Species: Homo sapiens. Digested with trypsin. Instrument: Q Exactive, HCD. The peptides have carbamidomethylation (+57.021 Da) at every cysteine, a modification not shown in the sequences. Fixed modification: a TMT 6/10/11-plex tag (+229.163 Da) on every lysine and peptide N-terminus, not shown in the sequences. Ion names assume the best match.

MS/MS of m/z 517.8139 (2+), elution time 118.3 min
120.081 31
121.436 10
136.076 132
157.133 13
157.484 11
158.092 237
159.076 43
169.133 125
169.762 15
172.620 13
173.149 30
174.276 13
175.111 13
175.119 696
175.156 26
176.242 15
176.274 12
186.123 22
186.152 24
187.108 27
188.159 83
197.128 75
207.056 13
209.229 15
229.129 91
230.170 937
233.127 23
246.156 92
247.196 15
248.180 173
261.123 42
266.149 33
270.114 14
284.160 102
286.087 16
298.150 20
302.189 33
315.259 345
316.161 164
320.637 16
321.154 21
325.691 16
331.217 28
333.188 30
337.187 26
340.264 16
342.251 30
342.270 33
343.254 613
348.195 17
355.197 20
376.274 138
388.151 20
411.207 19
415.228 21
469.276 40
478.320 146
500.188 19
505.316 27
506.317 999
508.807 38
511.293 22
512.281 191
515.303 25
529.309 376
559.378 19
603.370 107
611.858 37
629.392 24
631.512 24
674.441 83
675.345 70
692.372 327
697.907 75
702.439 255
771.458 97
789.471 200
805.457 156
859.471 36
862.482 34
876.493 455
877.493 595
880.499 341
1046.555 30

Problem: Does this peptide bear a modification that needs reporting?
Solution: Negative.

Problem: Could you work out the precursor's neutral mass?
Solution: Take the m/z, subtract 1.00728, multiply what remains by 2, and you get 1033.613 Da.

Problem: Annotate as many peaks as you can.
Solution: {"y_1 +R": 175.119, "y_2 +A": 246.156, "y_3 +S": 333.188, "y_5 +PV": 529.309, "y_6 +Y": 692.372, "b_1 +L": 343.254, "b_2 +Y": 506.317, "b_3 +P": 603.370, "b_4 +V": 702.439, "b_5 +S": 789.471, "y_1-NH3": 158.092, "y_2-NH3": 229.129, "y_3-NH3": 316.161, "y_4-NH3": 415.228, "y_5-H2O": 511.293, "y_5-NH3": 512.281, "y_6-NH3": 675.345, "b_5-H2O": 771.458, "a_1": 315.259, "a_2": 478.320, "a_4": 674.441, "prec-H2O(2+)": 508.807, "internal SA": 159.076, "internal PV-CO": 169.133, "internal VS": 187.108, "internal PV": 197.128, "internal YP-CO": 233.127, "internal YP": 261.123, "internal PVS-H2O": 266.149, "internal PVS": 284.160, "internal PVSA": 355.197, "Y immonium": 136.076, "whole tag": 230.170}

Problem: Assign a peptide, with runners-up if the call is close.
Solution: LYPVSAR
Confidence: almost certain
Close rivals: nothing close

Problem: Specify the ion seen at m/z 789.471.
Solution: That's b_5 at m/z 789.471, in other words the first 5 residues (LYPVS), charge 1+.

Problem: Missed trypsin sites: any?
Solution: There are none.

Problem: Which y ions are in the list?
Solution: y1, y2, y3, y5 and y6.

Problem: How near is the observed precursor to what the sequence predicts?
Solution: Computed m/z 517.8134, giving +0.9 ppm error.